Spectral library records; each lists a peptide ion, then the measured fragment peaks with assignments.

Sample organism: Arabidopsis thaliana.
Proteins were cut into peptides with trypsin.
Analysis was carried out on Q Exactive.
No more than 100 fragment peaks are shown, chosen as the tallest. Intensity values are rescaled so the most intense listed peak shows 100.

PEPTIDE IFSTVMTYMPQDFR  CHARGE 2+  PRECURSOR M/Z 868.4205
(147.113 2)
(153.066 2)
(155.082 3)
(159.087 2)
(161.093 2)
(171.076 4)
(173.130 3) [internal TV-CO]
(175.117 8) [y1]
(183.149 3)
(187.144 3)
(195.077 2)
(201.124 4) [internal TV]
(212.103 3)
(213.160 2)
(226.119 3) [internal PQ]
(229.118 2)
(233.165 20) [a2]
(235.108 3) [internal FS]
(244.103 2)
(248.162 5)
(251.150 3)
(261.161 18) [b2]
(266.113 2)
(267.111 2)
(270.145 8)
(283.140 3)
(288.171 4)
(296.198 2)
(300.134 3)
(318.144 7)
(322.187 30) [y2]
(330.182 4) [b3-H2O]
(341.147 3) [internal PQD]
(348.192 4) [b3]
(355.162 2)
(361.244 3)
(365.145 12)
(373.170 3)
(383.155 22)
(396.160 2) [internal MTY]
(401.166 11)
(407.228 2)
(413.220 9)
(415.201 2)
(417.213 9)
(419.197 2) [internal STVM]
(431.230 10) [b4-H2O]
(435.227 5)
(449.240 3) [b4]
(451.228 2)
(468.249 4)
(486.257 4)
(496.239 11)
(498.306 7)
(512.287 3)
(514.254 6)
(520.312 4) [a5]
(530.299 4) [b5-H2O]
(544.263 2)
(548.308 3) [b5]
(553.263 3)
(571.273 10)
(611.828 4)
(643.320 2)
(645.299 7) [y5-NH3]
(649.308 2)
(662.324 40) [y5]
(684.359 3)
(774.451 3)
(793.365 29) [y6]
(805.384 4)
(834.413 2)
(862.412 5)
(878.436 2)
(889.470 10)
(907.440 2)
(925.438 2)
(946.514 3)
(956.426 38) [y7]
(975.492 9)
(983.538 2)
(1013.463 2)
(1025.511 2)
(1039.465 3) [y8-H2O]
(1052.539 19)
(1057.476 52) [y8]
(1075.528 6)
(1107.539 2)
(1154.552 2)
(1165.617 5)
(1170.513 7) [y9-H2O]
(1188.515 100) [y9]
(1204.628 2)
(1222.645 50)
(1287.585 22) [y10]
(1303.626 5)
(1335.723 5)
(1388.631 13) [y11]
(1450.710 6)
(1475.663 29) [y12]
Chance of being right: 90%

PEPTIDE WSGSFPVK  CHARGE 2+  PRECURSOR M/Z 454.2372
(142.065 4)
(147.113 31) [y1]
(156.080 9)
(159.093 97) [imm(W)]
(169.133 18) [internal PV-CO]
(170.060 58)
(175.119 13)
(187.087 4)
(197.128 21) [internal PV]
(201.114 11)
(201.708 4)
(205.647 4)
(207.113 12)
(215.139 6)
(215.993 4)
(228.113 5)
(229.098 10)
(244.166 7)
(246.124 11) [a2]
(246.180 9) [y2]
(251.166 7)
(257.092 17)
(274.117 8) [b2]
(286.117 5)
(298.157 4)
(308.678 4) [y6-H2O^2+]
(309.931 4)
(325.206 12)
(337.667 8)
(343.234 91) [y3]
(361.149 5)
(401.145 8)
(445.723 24) [precursor-NH3^2+]
(448.225 10)
(476.209 6)
(490.303 9) [y4]
(502.206 7)
(516.316 7)
(520.216 9)
(530.202 8)
(548.215 9)
(595.308 18)
(634.355 45) [y6]
(674.324 15)
(721.387 100) [y7]
(761.391 9)
Chance of being right: 99%

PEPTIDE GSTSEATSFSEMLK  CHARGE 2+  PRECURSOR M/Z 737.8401
(145.061 6) [b2]
(147.113 13) [y1]
(157.133 5)
(159.106 10)
(161.092 6) [internal ST-CO]
(171.076 14) [internal ST-H2O]
(173.114 8)
(175.119 3)
(182.092 4)
(187.129 14)
(189.087 8) [internal ST]
(199.072 5) [internal SE-H2O]
(200.103 6)
(201.124 6)
(210.088 7)
(213.159 4)
(215.139 12)
(217.082 11) [internal SE]
(227.102 6)
(228.098 15) [b3-H2O]
(239.068 3)
(245.126 4)
(246.105 3) [b3]
(256.094 5)
(260.198 6) [y2]
(270.108 9) [internal SEA-H2O]
(288.119 6) [internal SEA]
(297.118 13)
(300.118 6)
(312.125 4)
(315.129 16) [b4-H2O]
(316.169 4)
(330.141 5)
(348.122 4) [internal SEM]
(353.147 4)
(391.236 12) [y3]
(408.152 9)
(426.162 12)
(444.172 8) [b5-H2O]
(459.268 8)
(497.197 8)
(520.281 5) [y4]
(573.301 9)
(574.290 3)
(607.316 22) [y5]
(644.929 5)
(656.814 6) [y12-H2O^2+]
(672.369 9)
(710.816 7)
(748.785 5)
(754.386 23) [y6]
(785.455 9)
(841.413 48) [y7]
(878.438 7)
(887.399 5)
(902.488 8)
(917.513 10)
(924.450 8) [y8-H2O]
(932.512 8)
(942.458 73) [y8]
(995.490 6) [y9-H2O]
(1013.494 100) [y9]
(1030.547 7)
(1124.531 7) [y10-H2O]
(1158.618 17)
(1211.557 11) [y11-H2O]
(1229.565 31) [y11]
Chance of being right: 99%